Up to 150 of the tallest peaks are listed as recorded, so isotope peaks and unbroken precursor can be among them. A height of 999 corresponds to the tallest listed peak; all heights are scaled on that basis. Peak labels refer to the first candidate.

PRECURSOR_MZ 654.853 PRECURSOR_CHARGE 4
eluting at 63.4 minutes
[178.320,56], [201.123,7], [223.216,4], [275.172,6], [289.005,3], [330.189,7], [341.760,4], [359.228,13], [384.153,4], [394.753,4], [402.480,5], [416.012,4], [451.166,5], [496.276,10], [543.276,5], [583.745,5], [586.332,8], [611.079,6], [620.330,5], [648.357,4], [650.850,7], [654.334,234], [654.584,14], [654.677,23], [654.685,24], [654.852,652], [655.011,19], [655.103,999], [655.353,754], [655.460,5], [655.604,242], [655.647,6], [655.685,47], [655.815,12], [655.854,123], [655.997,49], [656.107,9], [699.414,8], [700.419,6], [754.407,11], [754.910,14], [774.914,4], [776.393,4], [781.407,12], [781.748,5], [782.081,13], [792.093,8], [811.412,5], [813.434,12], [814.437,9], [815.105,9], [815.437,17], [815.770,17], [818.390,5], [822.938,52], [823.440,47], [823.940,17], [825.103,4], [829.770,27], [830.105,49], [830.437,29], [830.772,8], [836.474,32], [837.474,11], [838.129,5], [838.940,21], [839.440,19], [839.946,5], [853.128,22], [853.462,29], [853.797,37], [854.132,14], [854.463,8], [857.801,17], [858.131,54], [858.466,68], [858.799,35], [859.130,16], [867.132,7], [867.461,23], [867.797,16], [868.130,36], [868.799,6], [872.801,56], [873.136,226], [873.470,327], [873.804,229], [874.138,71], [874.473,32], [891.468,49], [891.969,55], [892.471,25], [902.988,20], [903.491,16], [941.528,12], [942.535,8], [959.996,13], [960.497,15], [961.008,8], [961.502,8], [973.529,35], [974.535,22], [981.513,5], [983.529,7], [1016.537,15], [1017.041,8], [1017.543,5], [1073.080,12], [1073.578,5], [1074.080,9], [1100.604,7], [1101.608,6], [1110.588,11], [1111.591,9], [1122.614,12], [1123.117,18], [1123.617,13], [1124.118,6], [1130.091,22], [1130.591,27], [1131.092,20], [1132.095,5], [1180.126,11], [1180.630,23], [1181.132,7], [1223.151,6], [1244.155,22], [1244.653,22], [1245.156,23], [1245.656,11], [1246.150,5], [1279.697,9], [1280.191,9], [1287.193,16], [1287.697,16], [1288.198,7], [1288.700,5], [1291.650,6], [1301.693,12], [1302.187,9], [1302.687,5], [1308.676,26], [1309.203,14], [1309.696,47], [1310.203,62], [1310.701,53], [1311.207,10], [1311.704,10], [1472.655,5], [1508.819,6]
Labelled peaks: y2 275.172, z5 586.332, z6 699.414, z7 836.474, z8 973.529, z9 1110.588, z14++ 774.914, z15++ 838.940, z16++ 902.988, z20++ 1130.091, b21+++ 781.407, c3 359.228, c7 813.434, c8 941.528, c14++ 754.407, c15++ 822.938, c16++ 891.468, c17++ 959.996, c18++ 1016.537, c19++ 1073.080, c20++ 1122.614, c21++ 1180.126, c22++ 1244.155, c22+++ 829.770, z6+H 700.419, z8+H 974.535, a2 201.123, prec++++ 654.852, prec+++ 872.801, prec++++ isotope 655.103, prec++++ 2nd isotope 655.353, prec++++ 3rd isotope 655.604, c14++ isotope 754.910, b21+++ isotope 781.748, b21+++ 2nd isotope 782.081, c7 isotope 814.437, c15++ isotope 823.440, c15++ 2nd isotope 823.940, c22+++ isotope 830.105, c22+++ 2nd isotope 830.437, c22+++ 3rd isotope 830.772, z7 isotope 837.474, z15++ isotope 839.440, z15++ 2nd isotope 839.946, c16++ isotope 891.969, c16++ 2nd isotope 892.471, z16++ isotope 903.491, c8 isotope 942.535, c17++ isotope 960.497, c18++ isotope 1017.041, c18++ 2nd isotope 1017.543, c19++ isotope 1073.578, c19++ 2nd isotope 1074.080, z9 isotope 1111.591, c20++ isotope 1123.117, c20++ 2nd isotope 1123.617, c20++ 3rd isotope 1124.118, z20++ isotope 1130.591, z20++ 2nd isotope 1131.092, c21++ isotope 1180.630, c21++ 2nd isotope 1181.132, c22++ isotope 1244.653, c22++ 2nd isotope 1245.156, c22++ 3rd isotope 1245.656
Candidates:
1) LDLEPIDKQVPNAGHHHLLVDQK, 0.99
Matched intensity: 61%
Backbone bonds with an ion: 13 of 22
Neutral mass: 2615.383 Da

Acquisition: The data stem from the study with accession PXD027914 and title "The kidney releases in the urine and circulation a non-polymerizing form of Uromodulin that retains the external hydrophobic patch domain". Digested with trypsin. The method of fragmentation was EThcD.